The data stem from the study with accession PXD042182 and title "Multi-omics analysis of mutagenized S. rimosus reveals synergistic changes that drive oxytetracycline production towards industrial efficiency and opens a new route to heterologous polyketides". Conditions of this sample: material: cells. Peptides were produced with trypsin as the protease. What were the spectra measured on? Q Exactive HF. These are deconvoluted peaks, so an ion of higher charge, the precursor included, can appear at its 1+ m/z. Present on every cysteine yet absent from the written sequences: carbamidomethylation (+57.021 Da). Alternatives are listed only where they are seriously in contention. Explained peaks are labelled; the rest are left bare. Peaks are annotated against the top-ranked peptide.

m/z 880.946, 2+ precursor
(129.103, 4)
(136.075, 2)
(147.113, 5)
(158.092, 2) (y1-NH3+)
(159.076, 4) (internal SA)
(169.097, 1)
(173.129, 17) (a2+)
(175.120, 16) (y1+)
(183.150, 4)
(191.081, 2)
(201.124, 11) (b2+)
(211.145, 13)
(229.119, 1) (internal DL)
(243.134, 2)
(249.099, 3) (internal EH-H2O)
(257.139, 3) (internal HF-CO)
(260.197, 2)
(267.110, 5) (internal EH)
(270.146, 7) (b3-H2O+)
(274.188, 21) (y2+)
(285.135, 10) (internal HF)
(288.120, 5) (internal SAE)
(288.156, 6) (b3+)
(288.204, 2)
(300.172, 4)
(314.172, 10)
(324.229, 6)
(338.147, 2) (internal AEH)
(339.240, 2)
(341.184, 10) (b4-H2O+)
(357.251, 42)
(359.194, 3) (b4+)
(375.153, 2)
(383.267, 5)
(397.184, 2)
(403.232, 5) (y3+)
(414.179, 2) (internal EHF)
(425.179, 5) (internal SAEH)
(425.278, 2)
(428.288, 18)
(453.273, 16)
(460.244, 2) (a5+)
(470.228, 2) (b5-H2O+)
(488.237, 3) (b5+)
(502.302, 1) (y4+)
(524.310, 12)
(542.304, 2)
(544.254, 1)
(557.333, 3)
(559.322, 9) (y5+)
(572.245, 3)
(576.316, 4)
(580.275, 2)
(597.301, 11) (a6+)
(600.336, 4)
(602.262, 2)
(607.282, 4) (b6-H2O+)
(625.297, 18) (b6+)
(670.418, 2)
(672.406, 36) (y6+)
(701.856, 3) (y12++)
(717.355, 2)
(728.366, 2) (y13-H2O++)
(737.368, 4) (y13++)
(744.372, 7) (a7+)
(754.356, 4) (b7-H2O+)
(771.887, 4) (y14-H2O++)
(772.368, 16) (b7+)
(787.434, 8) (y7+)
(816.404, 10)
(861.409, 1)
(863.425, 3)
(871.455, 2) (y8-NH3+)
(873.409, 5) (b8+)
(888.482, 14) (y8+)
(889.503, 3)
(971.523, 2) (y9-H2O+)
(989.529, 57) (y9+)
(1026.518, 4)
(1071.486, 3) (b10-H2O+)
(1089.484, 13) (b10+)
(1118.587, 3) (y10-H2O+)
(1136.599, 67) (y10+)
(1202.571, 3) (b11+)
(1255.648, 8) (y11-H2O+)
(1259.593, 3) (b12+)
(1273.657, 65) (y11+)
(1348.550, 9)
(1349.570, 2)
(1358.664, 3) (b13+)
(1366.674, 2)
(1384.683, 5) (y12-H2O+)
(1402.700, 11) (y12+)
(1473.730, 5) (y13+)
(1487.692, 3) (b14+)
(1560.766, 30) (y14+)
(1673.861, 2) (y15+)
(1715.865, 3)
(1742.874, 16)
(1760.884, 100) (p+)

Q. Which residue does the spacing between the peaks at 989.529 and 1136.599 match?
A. A residue mass of 147.068, that of phenylalanine (F), matches the observed gap of 147.070.

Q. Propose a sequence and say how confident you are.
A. SISAEHFTTDLGVEVR
Est. probability: 99%